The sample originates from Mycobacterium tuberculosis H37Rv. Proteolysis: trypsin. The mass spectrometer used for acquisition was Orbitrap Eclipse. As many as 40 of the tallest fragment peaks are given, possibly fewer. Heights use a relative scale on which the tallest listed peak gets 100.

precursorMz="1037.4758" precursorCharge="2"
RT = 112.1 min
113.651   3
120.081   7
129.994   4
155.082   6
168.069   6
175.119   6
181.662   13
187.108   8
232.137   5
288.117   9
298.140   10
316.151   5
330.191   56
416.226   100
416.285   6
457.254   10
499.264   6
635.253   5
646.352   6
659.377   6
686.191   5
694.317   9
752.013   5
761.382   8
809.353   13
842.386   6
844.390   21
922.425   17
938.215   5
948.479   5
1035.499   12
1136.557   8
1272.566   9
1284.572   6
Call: VSEAPGYSM[Oxidation]TIIDYDPGSR 99%
PTMs: oxidation on M9 | Mass error: +0.5 ppm | Backbone bonds with an ion: 10 of 18 | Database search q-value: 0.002 | Protein: Probable chromosome partitioning protein ParA (parA, Q1LVD4) | Location: 304-322 | Species: Mycobacterium tuberculosis | Neutral mass: 2072.937 Da | Stretches of unproven order: V1-S2, P5-M9, Y14-D15, P16-S18
What each peak is:
y4+	416.226
y15++	844.390
y8+	922.425
y7+	809.353
y9+	1035.499
b3-H2O+	298.140
y6+	694.317
int. SEA	288.117
b2+	187.108
y10+	1136.557
int. PG	155.082
y1+	175.119
b3+	316.151